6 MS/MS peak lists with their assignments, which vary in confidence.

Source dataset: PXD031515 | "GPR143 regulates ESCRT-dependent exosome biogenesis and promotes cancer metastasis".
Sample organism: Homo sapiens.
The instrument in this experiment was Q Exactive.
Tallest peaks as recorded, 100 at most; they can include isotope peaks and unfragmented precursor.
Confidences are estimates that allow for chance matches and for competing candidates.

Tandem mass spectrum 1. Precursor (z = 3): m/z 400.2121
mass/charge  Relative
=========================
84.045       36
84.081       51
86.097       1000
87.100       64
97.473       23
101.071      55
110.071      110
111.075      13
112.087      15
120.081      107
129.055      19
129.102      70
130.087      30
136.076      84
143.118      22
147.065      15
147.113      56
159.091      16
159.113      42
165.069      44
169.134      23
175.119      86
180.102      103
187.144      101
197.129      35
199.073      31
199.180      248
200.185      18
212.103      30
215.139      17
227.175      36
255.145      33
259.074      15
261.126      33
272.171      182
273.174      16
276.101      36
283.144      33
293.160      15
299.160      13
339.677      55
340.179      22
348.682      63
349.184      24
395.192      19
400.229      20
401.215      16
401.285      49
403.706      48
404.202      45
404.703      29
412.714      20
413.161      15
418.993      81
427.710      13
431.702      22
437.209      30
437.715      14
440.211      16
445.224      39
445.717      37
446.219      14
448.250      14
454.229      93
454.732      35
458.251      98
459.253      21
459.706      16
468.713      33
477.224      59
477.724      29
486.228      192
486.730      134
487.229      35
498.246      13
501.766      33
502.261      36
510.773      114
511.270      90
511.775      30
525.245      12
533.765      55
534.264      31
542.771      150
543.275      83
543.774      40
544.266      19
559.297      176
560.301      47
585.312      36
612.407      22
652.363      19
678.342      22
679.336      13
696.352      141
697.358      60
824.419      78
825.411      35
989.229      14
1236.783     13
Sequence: LLM(ox)QHTWPR isolated at M+1 (secure)
Order taken from the database: none
Fragment matches: 84.045 -> immonium Q-NH3 | 86.097 -> immonium L/I | 87.100 -> immonium L/I isotope | 101.071 -> immonium Q | 110.071 -> immonium H | 111.075 -> immonium H isotope | 112.087 -> immonium R-NH3 | 159.091 -> immonium W | 175.119 -> y1 | 199.180 -> a2 | 200.185 -> a2 isotope | 227.175 -> b2 | 255.145 -> y2-NH3 | 261.126 -> int. LM(ox) | 272.171 -> y2 | 273.174 -> y2 isotope | 276.101 -> int. M(ox)Q | 339.677 -> y5-H2O++ | 340.179 -> y5-H2O++ isotope | 348.682 -> y5++ | 349.184 -> y5++ isotope | 403.706 -> y6-H2O++ | 404.202 -> y6-NH3++ | 404.703 -> y6-NH3++ isotope | 412.714 -> y6++ | 413.161 -> int. M(ox)QH | 454.229 -> y7-CH4SO++ | 454.732 -> y7-CH4SO++ isotope | 458.251 -> y3 | 459.253 -> y3 isotope | 477.224 -> y7-H2O++ | 477.724 -> y7-H2O++ isotope | 486.228 -> y7++ | 486.730 -> y7++ isotope | 487.229 -> y7++ 2nd isotope | 510.773 -> y8-CH4SO++ | 511.270 -> y8-CH4SO++ isotope | 511.775 -> y8-CH4SO++ 2nd isotope | 533.765 -> y8-H2O++ | 534.264 -> y8-H2O++ isotope | 542.771 -> y8++ | 543.275 -> y8++ isotope | 543.774 -> y8++ 2nd isotope | 559.297 -> y4 | 560.301 -> y4 isotope | 678.342 -> y5-H2O | 679.336 -> y5-NH3 | 696.352 -> y5 | 697.358 -> y5 isotope | 824.419 -> y6 | 825.411 -> y6 isotope

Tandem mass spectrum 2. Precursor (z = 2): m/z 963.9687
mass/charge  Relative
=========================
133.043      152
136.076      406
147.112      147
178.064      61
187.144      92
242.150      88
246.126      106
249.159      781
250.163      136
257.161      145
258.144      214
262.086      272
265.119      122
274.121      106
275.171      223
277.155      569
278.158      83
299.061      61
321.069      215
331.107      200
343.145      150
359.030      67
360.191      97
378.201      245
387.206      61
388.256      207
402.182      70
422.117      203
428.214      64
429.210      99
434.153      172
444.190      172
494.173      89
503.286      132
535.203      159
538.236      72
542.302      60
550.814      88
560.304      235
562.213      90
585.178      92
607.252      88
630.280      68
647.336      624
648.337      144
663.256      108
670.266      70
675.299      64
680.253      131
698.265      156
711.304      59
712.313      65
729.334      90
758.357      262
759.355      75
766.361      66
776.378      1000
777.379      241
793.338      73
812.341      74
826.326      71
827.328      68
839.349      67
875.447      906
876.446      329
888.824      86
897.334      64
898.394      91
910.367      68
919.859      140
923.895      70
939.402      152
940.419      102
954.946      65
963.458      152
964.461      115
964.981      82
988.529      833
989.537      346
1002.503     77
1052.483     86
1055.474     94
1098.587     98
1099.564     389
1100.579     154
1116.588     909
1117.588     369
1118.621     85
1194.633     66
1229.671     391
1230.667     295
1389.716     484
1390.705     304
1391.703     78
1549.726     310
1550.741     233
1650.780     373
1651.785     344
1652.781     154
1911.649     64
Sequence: IYTC(cam)C(cam)IQLVESGDLQK (secure)
Order taken from the database: I1-Y2
Fragment matches: 133.043 -> immonium C(cam) | 136.076 -> immonium Y | 147.112 -> y1 | 242.150 -> int. IQ | 246.126 -> int. C(cam)I-CO | 249.159 -> a2 | 250.163 -> a2 isotope | 257.161 -> y2-H2O | 258.144 -> y2-NH3 | 262.086 -> int. TC(cam) | 265.119 -> int. YT | 274.121 -> int. C(cam)I | 275.171 -> y2 | 277.155 -> b2 | 278.158 -> b2 isotope | 321.069 -> int. C(cam)C(cam) | 360.191 -> b3-H2O | 378.201 -> b3 | 388.256 -> y3 | 402.182 -> int. C(cam)IQ | 422.117 -> int. TC(cam)C(cam) | 434.153 -> int. C(cam)C(cam)I | 503.286 -> y4 | 535.203 -> int. TC(cam)C(cam)I | 538.236 -> b4 | 560.304 -> y5 | 562.213 -> int. C(cam)C(cam)IQ | 585.178 -> int. YTC(cam)C(cam) | 647.336 -> y6 | 648.337 -> y6 isotope | 670.266 -> a5 | 680.253 -> b5-H2O | 698.265 -> b5 | 766.361 -> y13-H2O++ | 776.378 -> y7 | 777.379 -> y7 isotope | 793.338 -> b6-H2O | 875.447 -> y8 | 876.446 -> y8 isotope | 939.402 -> b7 | 940.419 -> b7 isotope | 988.529 -> y9 | 989.537 -> y9 isotope | 1052.483 -> b8 | 1098.587 -> y10-H2O | 1099.564 -> y10-NH3 | 1100.579 -> y10-NH3 isotope | 1116.588 -> y10 | 1117.588 -> y10 isotope | 1229.671 -> y11 | 1230.667 -> y11 isotope | 1389.716 -> y12 | 1390.705 -> y12 isotope | 1391.703 -> y12 2nd isotope | 1549.726 -> y13 | 1550.741 -> y13 isotope | 1650.780 -> y14 | 1651.785 -> y14 isotope | 1652.781 -> y14 2nd isotope

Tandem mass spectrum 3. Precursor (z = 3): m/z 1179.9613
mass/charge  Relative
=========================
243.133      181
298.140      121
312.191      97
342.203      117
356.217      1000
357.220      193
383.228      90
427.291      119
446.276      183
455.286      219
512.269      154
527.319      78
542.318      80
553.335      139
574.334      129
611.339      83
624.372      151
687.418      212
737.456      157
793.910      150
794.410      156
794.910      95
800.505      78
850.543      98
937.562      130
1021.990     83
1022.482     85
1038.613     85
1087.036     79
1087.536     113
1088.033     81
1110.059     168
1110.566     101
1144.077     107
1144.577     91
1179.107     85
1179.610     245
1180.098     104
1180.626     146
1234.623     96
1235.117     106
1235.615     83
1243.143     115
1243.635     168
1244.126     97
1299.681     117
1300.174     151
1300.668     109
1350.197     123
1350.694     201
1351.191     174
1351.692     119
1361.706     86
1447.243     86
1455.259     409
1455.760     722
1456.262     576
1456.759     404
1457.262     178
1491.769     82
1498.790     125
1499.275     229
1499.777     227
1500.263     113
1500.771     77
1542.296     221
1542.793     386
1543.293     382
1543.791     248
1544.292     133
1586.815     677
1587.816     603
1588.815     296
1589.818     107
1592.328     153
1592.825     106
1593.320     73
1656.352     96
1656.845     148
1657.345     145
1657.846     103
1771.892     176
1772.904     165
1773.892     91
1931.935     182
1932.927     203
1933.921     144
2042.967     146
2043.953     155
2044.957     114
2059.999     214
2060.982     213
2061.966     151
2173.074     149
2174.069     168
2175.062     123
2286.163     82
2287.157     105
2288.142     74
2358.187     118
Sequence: LIEVSSPITLQALIQC(cam)GQPQC(cam)YTHILQWLK (secure)
Order taken from the database: P7-I8, Q11-A12, G17-Q18, P19-Q20, C21-Y22, W28-K30
Fragment matches: 243.133 -> int. IE | 312.191 -> int. PIT | 342.203 -> int. IEV | 356.217 -> b3 | 357.220 -> b3 isotope | 427.291 -> a4 | 446.276 -> y3 | 455.286 -> b4 | 542.318 -> b5 | 553.335 -> int. PITLQ | 574.334 -> y4 | 611.339 -> b6-H2O | 624.372 -> int. PITLQA | 687.418 -> y5 | 793.910 -> y12++ | 794.410 -> y12++ isotope | 794.910 -> y12++ 2nd isotope | 800.505 -> y6 | 937.562 -> y7 | 1021.990 -> y16-NH3++ | 1022.482 -> y16-NH3++ isotope | 1038.613 -> y8 | 1087.036 -> y17++ | 1087.536 -> y17++ isotope | 1088.033 -> y17++ 2nd isotope | 1234.623 -> y20-NH3++ | 1235.117 -> y20-NH3++ isotope | 1235.615 -> y20-NH3++ 2nd isotope | 1243.143 -> y20++ | 1243.635 -> y20++ isotope | 1244.126 -> y20++ 2nd isotope | 1299.681 -> y21++ | 1300.174 -> y21++ isotope | 1300.668 -> y21++ 2nd isotope | 1350.197 -> y22++ | 1350.694 -> y22++ isotope | 1351.191 -> y22++ 2nd isotope | 1351.692 -> y22++ 3rd isotope | 1361.706 -> y10 | 1455.259 -> y24++ | 1455.760 -> y24++ isotope | 1456.262 -> y24++ 2nd isotope | 1456.759 -> y24++ 3rd isotope | 1498.790 -> y25++ | 1499.275 -> y25++ isotope | 1499.777 -> y25++ 2nd isotope | 1500.263 -> y25++ 3rd isotope | 1542.296 -> y26++ | 1542.793 -> y26++ isotope | 1543.293 -> y26++ 2nd isotope | 1543.791 -> y26++ 3rd isotope | 1586.815 -> y12 | 1587.816 -> y12 isotope | 1588.815 -> y12 2nd isotope | 1589.818 -> y12 3rd isotope | 1656.352 -> y28++ | 1656.845 -> y28++ isotope | 1657.345 -> y28++ 2nd isotope | 1657.846 -> y28++ 3rd isotope | 1771.892 -> y14 | 1772.904 -> y14 isotope | 1773.892 -> y14 2nd isotope | 1931.935 -> y15 | 1932.927 -> y15 isotope | 1933.921 -> y15 2nd isotope | 2042.967 -> y16-NH3 | 2043.953 -> y16-NH3 isotope | 2044.957 -> y16-NH3 2nd isotope | 2059.999 -> y16 | 2060.982 -> y16 isotope | 2061.966 -> y16 2nd isotope | 2173.074 -> y17 | 2174.069 -> y17 isotope | 2175.062 -> y17 2nd isotope | 2286.163 -> y18 | 2287.157 -> y18 isotope | 2288.142 -> y18 2nd isotope

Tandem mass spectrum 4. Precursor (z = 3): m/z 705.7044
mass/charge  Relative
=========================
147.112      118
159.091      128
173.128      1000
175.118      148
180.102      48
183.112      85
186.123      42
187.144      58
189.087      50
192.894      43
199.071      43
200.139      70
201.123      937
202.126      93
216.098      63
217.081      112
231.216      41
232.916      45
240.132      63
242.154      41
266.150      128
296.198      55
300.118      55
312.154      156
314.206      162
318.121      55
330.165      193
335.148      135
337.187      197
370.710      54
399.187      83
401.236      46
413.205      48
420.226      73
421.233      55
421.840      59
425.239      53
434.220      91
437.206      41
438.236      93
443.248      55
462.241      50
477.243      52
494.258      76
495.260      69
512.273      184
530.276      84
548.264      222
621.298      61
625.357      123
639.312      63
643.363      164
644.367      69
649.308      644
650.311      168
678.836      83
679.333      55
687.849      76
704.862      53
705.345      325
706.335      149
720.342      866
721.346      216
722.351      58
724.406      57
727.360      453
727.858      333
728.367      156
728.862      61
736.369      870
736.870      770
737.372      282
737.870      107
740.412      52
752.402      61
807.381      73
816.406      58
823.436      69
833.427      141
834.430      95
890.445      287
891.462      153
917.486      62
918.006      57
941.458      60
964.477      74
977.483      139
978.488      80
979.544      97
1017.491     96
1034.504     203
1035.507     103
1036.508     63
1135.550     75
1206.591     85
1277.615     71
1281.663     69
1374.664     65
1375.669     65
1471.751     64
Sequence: TVLSELPPAATGSGLATNVC(cam)R isolated at M+1 (secure)
Order taken from the database: T1-V2
Fragment matches: 173.128 -> a2 | 175.118 -> y1 | 183.112 -> b2-H2O | 189.087 -> int. SE-CO | 199.071 -> int. SE-H2O | 201.123 -> b2 | 202.126 -> b2 isotope | 216.098 -> int. TN | 217.081 -> int. SE | 240.132 -> int. PAA | 242.154 -> int. GLA | 266.150 -> int. PPA | 296.198 -> b3-H2O | 312.154 -> int. LSE-H2O | 314.206 -> b3 | 318.121 -> y2-NH3 | 330.165 -> int. LSE | 335.148 -> y2 | 337.187 -> int. PPAA | 401.236 -> b4 | 434.220 -> y3 | 438.236 -> int. PPAAT | 443.248 -> int. LSEL | 495.260 -> int. PPAATG | 512.273 -> b5-H2O | 530.276 -> b5 | 548.264 -> y4 | 625.357 -> b6-H2O | 639.312 -> y13++ | 643.363 -> b6 | 644.367 -> b6 isotope | 649.308 -> y5 | 650.311 -> y5 isotope | 678.836 -> y14-H2O++ | 679.333 -> y14-H2O++ isotope | 687.849 -> y14++ | 720.342 -> y6 | 721.346 -> y6 isotope | 722.351 -> y6 2nd isotope | 727.360 -> y15-H2O++ | 727.858 -> y15-H2O++ isotope | 728.367 -> y15-H2O++ 2nd isotope | 728.862 -> y15-H2O++ 3rd isotope | 736.369 -> y15++ | 736.870 -> y15++ isotope | 737.372 -> y15++ 2nd isotope | 737.870 -> y15++ 3rd isotope | 740.412 -> b7 | 816.406 -> y7-NH3 | 833.427 -> y7 | 834.430 -> y7 isotope | 890.445 -> y8 | 891.462 -> y8 isotope | 977.483 -> y9 | 978.488 -> y9 isotope | 979.544 -> b10 | 1017.491 -> y10-NH3 | 1034.504 -> y10 | 1035.507 -> y10 isotope | 1036.508 -> y10 2nd isotope | 1135.550 -> y11 | 1206.591 -> y12 | 1277.615 -> y13 | 1281.663 -> b14 | 1374.664 -> y14 | 1375.669 -> y14 isotope | 1471.751 -> y15

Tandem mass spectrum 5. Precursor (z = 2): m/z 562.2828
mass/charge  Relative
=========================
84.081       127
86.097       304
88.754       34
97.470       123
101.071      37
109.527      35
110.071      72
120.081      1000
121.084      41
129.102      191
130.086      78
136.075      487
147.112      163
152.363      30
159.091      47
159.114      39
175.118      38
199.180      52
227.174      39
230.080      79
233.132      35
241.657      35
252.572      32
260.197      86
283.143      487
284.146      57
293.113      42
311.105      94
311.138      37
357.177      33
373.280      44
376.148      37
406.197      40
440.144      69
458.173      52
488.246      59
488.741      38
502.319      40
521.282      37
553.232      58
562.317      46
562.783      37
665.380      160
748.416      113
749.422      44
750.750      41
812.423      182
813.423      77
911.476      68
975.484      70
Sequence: FYM(ox)YEILK isolated at M+1 (favoured); FYM(ox)YELLK isolated at M+1 (outside chance)
I/L variants: identical fragment masses.
Fragment matches under the best match: 84.081 -> immonium K-NH3 | 86.097 -> immonium L/I | 120.081 -> immonium F | 121.084 -> immonium F isotope | 129.102 -> y1-H2O | 130.086 -> y1-NH3 | 136.075 -> immonium Y | 147.112 -> y1 | 199.180 -> int. IL-CO | 227.174 -> int. IL | 260.197 -> y2 | 283.143 -> a2 | 284.146 -> a2 isotope | 293.113 -> int. YE | 311.105 -> int. YM(ox) | 311.138 -> b2 | 373.280 -> y3 | 406.197 -> int. YEI | 440.144 -> int. M(ox)YE | 458.173 -> b3 | 488.246 -> y7++ | 488.741 -> y7++ isotope | 502.319 -> y4 | 553.232 -> int. M(ox)YEI | 665.380 -> y5 | 748.416 -> y6-CH4SO | 749.422 -> y6-CH4SO isotope | 812.423 -> y6 | 813.423 -> y6 isotope | 911.476 -> y7-CH4SO | 975.484 -> y7

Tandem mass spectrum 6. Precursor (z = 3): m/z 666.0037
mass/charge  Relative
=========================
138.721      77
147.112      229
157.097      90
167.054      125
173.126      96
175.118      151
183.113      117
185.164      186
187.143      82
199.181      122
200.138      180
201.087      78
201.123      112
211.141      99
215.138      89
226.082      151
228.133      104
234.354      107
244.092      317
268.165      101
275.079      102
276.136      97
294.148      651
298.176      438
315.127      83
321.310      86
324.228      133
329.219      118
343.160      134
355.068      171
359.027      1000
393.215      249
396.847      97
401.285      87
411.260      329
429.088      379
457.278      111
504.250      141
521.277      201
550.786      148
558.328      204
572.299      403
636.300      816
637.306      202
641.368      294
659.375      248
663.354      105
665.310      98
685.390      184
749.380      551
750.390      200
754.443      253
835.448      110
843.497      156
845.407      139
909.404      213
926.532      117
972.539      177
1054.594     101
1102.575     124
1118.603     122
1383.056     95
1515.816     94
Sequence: SPLLFTLAENC(cam)IDQVM(ox)K isolated at M+1 (secure)
Order taken from the database: S1-L3, L7-A8, N10-C11
Fragment matches: 147.112 -> y1 | 157.097 -> a2 | 187.143 -> int. TL-CO | 200.138 -> int. QV-CO | 201.087 -> int. AE | 211.141 -> int. PL | 215.138 -> int. TL | 226.082 -> int. EN-H2O | 228.133 -> int. QV | 244.092 -> int. EN | 275.079 -> int. NC(cam) | 276.136 -> y2-H2O | 294.148 -> y2 | 298.176 -> b3 | 315.127 -> int. AEN | 324.228 -> int. PLL | 329.219 -> y3-CH4SO | 343.160 -> int. DQV | 393.215 -> y3 | 411.260 -> b4 | 457.278 -> y4-CH4SO | 504.250 -> y4-NH3 | 521.277 -> y4 | 558.328 -> b5 | 572.299 -> y5-CH4SO | 636.300 -> y5 | 637.306 -> y5 isotope | 641.368 -> b6-H2O | 659.375 -> b6 | 685.390 -> y6-CH4SO | 749.380 -> y6 | 750.390 -> y6 isotope | 754.443 -> b7-H2O | 843.497 -> b8 | 845.407 -> y7-CH4SO | 972.539 -> b9